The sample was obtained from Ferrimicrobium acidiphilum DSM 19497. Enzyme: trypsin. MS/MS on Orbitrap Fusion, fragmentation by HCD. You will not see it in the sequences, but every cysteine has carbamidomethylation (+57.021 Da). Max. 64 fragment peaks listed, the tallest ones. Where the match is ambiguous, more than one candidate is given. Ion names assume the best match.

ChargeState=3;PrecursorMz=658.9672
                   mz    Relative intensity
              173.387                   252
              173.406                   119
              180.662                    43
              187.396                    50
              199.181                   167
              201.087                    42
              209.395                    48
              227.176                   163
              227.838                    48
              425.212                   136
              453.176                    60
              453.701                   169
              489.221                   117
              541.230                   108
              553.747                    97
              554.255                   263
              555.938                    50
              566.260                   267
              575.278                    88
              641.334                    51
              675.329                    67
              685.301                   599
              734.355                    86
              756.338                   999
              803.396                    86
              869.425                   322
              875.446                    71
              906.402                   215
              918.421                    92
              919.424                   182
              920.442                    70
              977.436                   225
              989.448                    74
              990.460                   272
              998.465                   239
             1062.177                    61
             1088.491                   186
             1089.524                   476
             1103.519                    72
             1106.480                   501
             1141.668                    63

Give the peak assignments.
425.212 [y3]; 554.255 [y4]; 685.301 [y5]; 756.338 [y6]; 869.425 [y7]; 998.465 [y8]; 453.176 [b4]; 566.260 [b5]; 734.355 [b7]; 906.402 [b9]; 453.701 [b9++]; 977.436 [b10]; 489.221 [b10++]; 1106.480 [b11]; 553.747 [b11++]; 201.087 [internal AE]; 541.230 [internal PADGAE]

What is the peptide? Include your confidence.
* Q(deam)HGEIPADGAEIAMESYR (highly likely)

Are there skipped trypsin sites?
None were missed.

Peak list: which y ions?
y3, y4, y5, y6, y7 and y8.

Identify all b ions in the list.
b4, b5, b7, b9, b10 and b11.

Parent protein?
Baseplate J-like protein (FEAC_09190, A0A0D8FY67), residues 381 to 398.